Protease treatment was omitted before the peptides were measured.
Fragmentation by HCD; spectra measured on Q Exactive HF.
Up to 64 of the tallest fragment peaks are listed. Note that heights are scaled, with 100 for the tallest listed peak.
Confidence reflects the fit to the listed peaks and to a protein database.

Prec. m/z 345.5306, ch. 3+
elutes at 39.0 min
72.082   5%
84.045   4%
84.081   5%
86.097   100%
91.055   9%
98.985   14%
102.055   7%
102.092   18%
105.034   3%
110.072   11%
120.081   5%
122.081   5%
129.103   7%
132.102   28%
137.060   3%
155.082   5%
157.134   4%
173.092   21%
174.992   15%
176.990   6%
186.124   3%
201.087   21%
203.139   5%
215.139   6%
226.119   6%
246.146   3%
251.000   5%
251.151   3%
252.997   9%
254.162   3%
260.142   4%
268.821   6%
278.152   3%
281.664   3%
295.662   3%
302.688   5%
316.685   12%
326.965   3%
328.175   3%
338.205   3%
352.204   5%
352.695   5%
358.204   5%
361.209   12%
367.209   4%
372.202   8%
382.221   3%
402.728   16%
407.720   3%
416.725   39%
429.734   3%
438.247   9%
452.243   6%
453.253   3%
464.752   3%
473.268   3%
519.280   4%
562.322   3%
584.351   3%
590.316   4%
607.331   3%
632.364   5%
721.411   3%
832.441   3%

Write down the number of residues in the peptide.
Number of residues: 9.

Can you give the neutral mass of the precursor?
Neutral mass = 3 × (m/z − 1.00728) = 1033.570 Da.

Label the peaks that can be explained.
132.102	y1
203.139	y2
584.351	y5
721.411	y6
361.209	y6(2+)
201.087	b2
226.119	b4(2+)
607.331	b5
352.695	b6(2+)
832.441	b7
416.725	b7(2+)
452.243	b8(2+)
473.268	y8-H2O(2+)
407.720	b7-H2O(2+)
173.092	a2
251.151	internal LH
254.162	internal RP
382.221	internal RPQ
519.280	internal HRPQ
84.045	imm(E-H2O)
86.097	imm(L/I)
102.055	imm(E)
110.072	imm(H)

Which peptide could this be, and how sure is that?
AELHRPQAL 99%

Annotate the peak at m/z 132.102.
The peak at m/z 132.102 is the ion y1, which here means the last residue (L), charge 1+.

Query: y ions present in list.
y1, y2, y5 and y6.